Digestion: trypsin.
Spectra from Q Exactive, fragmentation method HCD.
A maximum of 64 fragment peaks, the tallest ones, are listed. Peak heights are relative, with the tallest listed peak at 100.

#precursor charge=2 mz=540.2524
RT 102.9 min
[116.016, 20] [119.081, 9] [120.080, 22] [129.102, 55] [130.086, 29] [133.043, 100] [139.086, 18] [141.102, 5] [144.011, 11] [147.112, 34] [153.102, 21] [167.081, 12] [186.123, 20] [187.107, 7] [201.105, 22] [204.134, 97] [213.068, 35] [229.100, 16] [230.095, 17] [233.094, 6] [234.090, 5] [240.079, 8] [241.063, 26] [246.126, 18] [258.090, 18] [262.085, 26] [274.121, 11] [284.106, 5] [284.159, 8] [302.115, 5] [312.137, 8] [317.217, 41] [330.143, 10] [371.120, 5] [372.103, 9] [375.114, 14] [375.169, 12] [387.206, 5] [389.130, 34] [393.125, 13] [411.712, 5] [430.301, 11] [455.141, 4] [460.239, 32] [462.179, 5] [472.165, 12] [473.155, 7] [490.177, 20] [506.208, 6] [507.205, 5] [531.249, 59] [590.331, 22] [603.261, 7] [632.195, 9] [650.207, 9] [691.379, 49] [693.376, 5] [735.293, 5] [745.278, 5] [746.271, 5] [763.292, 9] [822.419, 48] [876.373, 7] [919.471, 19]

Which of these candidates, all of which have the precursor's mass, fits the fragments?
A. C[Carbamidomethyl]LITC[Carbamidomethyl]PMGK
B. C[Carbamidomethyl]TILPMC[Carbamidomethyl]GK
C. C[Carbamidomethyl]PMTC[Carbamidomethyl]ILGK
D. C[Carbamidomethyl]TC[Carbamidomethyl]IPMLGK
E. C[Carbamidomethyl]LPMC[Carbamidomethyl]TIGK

Answer: C

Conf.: 0.99
Assigned peaks:
133.043	a1
204.134	y2
531.249	prec-H2O²⁺
129.102	y1-H2O
691.379	y6
822.419	y7
317.217	y3
389.130	b3
147.112	y1
460.239	y8²⁺
130.086	y1-NH3
262.085	internal-TC[Carbamidomethyl]
201.105	internal-PM-CO
590.331	y5
186.123	y2-H2O
490.177	b4
919.471	y8
246.126	internal-C[Carbamidomethyl]I-CO
258.090	b2
230.095	a2
229.100	internal-PM
375.114	internal-MTC[Carbamidomethyl]-H2O
393.125	internal-MTC[Carbamidomethyl]
375.169	internal-TC[Carbamidomethyl]I
472.165	b4-H2O
430.301	y4
274.121	internal-C[Carbamidomethyl]I
632.195	b5-H2O
763.292	b6
650.207	b5
240.079	b2-H2O
187.107	y2-NH3
876.373	b7
603.261	internal-PMTC[Carbamidomethyl]I
506.208	internal-MTC[Carbamidomethyl]I
233.094	internal-MT
745.278	b6-H2O
387.206	internal-C[Carbamidomethyl]IL
234.090	internal-TC[Carbamidomethyl]-CO
462.179	a4
411.712	y7²⁺
371.120	b3-H2O
735.293	a6